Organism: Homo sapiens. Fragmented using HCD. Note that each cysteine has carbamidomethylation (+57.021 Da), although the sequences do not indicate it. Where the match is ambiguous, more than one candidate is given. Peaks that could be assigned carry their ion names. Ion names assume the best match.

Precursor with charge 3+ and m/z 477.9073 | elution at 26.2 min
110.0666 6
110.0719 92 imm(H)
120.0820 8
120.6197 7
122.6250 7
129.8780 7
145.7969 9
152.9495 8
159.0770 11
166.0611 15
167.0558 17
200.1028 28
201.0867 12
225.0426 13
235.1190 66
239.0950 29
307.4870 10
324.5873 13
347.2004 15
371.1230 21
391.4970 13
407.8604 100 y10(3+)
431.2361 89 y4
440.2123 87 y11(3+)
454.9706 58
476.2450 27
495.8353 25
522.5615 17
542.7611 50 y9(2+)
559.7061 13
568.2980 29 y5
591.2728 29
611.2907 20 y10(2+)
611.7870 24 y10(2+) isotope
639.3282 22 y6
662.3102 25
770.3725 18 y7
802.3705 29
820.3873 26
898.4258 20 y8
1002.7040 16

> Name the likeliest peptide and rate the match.
#1 IPHWQMAHAQGR (0.99)